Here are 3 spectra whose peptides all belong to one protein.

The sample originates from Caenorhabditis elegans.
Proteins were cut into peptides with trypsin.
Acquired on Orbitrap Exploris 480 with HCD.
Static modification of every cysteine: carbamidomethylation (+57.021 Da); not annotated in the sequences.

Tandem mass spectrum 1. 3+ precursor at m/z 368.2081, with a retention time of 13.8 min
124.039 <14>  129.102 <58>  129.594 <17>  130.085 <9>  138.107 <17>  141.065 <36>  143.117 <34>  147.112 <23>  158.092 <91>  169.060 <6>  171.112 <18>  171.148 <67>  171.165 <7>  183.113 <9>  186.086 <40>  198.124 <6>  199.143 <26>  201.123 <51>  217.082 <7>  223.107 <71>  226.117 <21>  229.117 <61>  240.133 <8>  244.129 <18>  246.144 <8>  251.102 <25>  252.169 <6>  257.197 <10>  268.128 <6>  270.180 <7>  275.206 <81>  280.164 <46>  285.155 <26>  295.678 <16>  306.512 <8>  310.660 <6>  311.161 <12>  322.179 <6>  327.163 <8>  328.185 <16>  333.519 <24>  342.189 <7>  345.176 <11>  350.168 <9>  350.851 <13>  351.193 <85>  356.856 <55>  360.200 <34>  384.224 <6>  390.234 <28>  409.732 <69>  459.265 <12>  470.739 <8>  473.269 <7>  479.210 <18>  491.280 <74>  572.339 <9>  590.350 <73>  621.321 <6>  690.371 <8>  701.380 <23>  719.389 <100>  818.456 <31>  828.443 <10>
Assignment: NAVVEVTDKK
Confidence: 99%
Runners-up: none found
What each peak is:
129.10,y1-H2O
129.59,y2-NH3++
130.09,y1-NH3
138.11,y2++
143.12,int AV-CO
147.11,y1
158.09,a2
169.06,b2-NH3
171.11,int AV
171.15,int VV-CO
183.11,int VT-H2O
186.09,b2
199.14,int VV
201.12,int VT
217.08,int TD
229.12,int VE
244.13,int DK
246.14,y4++
257.20,y2-H2O
268.13,b3-NH3
270.18,int AVV
275.21,y2
285.16,b3
295.68,y5++
306.51,y8+++
327.16,int TDK-H2O
328.19,int VVE
345.18,int TDK
351.19,y6-H2O++
360.20,y6++
384.22,b4
390.23,y3
409.73,y7++
459.27,y8++
473.27,y4-H2O
491.28,y4
572.34,y5-H2O
590.35,y5
701.38,y6-H2O
719.39,y6
818.46,y7

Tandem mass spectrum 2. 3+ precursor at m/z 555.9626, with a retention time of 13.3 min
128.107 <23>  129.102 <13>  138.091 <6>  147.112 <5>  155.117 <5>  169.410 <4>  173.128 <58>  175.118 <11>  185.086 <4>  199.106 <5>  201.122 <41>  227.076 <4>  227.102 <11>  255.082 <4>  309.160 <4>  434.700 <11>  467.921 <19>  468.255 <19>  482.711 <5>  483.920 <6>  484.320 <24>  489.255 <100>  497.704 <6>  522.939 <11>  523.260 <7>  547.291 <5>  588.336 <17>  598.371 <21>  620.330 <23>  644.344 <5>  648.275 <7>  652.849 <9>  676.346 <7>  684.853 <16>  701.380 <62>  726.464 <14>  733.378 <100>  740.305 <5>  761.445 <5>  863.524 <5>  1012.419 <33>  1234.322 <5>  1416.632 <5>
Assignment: VTPEM(+15.99)QTHKNPVLR
Confidence: 99%
Runners-up: none found
What each peak is:
173.13,a2
175.12,y1
199.11,int TP
201.12,b2
227.10,int PE
484.32,y4
489.26,y12+++
522.94,y13+++
588.34,y10-CH4SO++
598.37,y5
620.33,y10++
652.85,y11-CH4SO++
676.35,y11-NH3++
684.85,y11++
701.38,y12-CH4SO++
726.46,y6
733.38,y12++
863.52,y7

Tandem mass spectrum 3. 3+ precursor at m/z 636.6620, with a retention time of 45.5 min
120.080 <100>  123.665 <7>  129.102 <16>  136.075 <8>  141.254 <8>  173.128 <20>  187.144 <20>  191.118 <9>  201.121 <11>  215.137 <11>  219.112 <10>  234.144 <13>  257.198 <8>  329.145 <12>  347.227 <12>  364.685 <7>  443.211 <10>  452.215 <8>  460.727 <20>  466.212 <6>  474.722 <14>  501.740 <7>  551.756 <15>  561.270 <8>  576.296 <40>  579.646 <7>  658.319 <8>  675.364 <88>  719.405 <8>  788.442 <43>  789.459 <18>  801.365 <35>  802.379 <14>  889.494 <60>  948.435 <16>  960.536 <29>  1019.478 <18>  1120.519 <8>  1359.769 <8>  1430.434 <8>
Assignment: KKADNDEFATLVNDLSK
Confidence: 99%
Runners-up: none found
What each peak is:
120.08,Imm-F
129.10,b2++
173.13,int LS-CO
187.14,int TL-CO
191.12,int FA-CO
201.12,int LS
215.14,int TL
219.11,int FA
234.14,y2
257.20,b2
329.15,int VND
347.23,y3
466.21,b8-NH3++
474.72,b8++
551.76,b10-H2O++
576.30,y5
675.36,y6
788.44,y7
801.37,b7
889.49,y8
948.44,b8
960.54,y9
1019.48,b9
1120.52,b10

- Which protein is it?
  C-CAP/cofactor C-like domain-containing protein (cas-2, O02096).

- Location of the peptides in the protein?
  KKADNDEFATLVNDLSK (89-105), VTPEMQTHKNPVLR (261-274), NAVVEVTDKK (320-329).

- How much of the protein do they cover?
  41 of 457 residues; coverage 9%.